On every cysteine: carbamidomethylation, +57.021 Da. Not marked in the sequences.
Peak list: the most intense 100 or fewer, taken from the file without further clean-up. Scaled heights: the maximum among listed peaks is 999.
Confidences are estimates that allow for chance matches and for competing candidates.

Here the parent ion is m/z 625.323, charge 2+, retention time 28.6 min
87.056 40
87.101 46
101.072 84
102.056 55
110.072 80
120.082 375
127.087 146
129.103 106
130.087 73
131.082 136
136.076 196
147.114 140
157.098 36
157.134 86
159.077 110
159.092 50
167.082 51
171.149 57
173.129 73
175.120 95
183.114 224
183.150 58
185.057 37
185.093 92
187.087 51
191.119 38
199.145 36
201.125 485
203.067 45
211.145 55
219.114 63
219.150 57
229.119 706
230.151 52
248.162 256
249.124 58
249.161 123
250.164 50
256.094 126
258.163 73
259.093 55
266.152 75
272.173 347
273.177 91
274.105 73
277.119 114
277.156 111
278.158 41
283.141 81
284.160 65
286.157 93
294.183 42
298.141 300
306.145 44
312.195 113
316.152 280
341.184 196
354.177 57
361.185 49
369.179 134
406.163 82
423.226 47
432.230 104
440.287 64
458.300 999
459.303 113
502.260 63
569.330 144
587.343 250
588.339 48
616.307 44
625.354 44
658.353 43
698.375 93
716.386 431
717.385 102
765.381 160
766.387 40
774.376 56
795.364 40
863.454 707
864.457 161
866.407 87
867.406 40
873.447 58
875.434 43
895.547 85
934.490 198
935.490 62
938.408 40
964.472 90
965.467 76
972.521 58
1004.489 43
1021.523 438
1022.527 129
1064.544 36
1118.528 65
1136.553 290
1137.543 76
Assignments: [(147.11, "y1"), (248.16, "y2"), (458.30, "y4"), (587.34, "y5"), (716.39, "y6"), (863.45, "y7"), (432.23, "y7++"), (934.49, "y8"), (1021.52, "y9"), (1136.55, "y10"), (229.12, "b2"), (316.15, "b3"), (129.10, "y1-H2O"), (130.09, "y1-NH3"), (230.15, "y2-H2O"), (440.29, "y4-H2O"), (569.33, "y5-H2O"), (698.38, "y6-H2O"), (423.23, "y7-H2O++"), (1004.49, "y9-NH3"), (502.26, "y9-H2O++"), (298.14, "b3-H2O"), (369.18, "b4-H2O"), (201.13, "a2"), (131.08, "int. SA-CO"), (159.08, "int. SA"), (183.15, "int. PL-CO"), (185.06, "int. DS-H2O"), (191.12, "int. AF-CO"), (203.07, "int. DS"), (211.15, "int. PL"), (219.11, "int. AF"), (249.12, "int. FE-CO"), (256.09, "int. DSA-H2O"), (259.09, "int. EE"), (274.11, "int. DSA"), (277.12, "int. FE"), (294.18, "int. PLT-H2O"), (306.15, "int. SAF"), (312.20, "int. PLT"), (406.16, "int. FEE"), (102.06, "imm(E)"), (120.08, "imm(F)"), (459.30, "y4 13C"), (717.39, "y6 13C"), (864.46, "y7 13C"), (935.49, "y8 13C"), (1022.53, "y9 13C")]
Leading candidate: LDSAFEEPLTK (high)
Share of listed intensity explained: 67%
Cleavages seen: 9 of 10
Residues whose order the peaks leave open: P8-L9

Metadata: Organism of origin: Equus caballus. Protease: trypsin. Spectra from Q Exactive HF, fragmentation method HCD.